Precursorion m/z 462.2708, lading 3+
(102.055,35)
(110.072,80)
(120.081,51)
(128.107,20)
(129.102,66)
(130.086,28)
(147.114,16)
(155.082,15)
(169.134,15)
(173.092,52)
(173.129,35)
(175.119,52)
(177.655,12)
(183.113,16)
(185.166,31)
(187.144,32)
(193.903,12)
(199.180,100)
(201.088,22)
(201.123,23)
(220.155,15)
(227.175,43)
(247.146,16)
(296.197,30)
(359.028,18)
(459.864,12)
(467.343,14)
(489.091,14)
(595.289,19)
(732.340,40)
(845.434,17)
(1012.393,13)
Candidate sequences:
  ILVTLLHEM(+31.99)KR | 80%
  other | 20%
Precursor neutral mass: 1383.791 Da
Fragment annotation: 102.06 -> imm. E, 110.07 -> imm. H, 175.12 -> y1, 199.18 -> a2, 227.18 -> b2, 595.29 -> y4, 732.34 -> y5, 845.43 -> y6

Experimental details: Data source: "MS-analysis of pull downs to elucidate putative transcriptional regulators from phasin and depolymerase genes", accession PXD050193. The biological material was derived from Cupriavidus necator H16. Proteolysis: trypsin. Which instrument? Q Exactive HF. Fragments with a clear isotope pattern were recalculated as singly charged ions.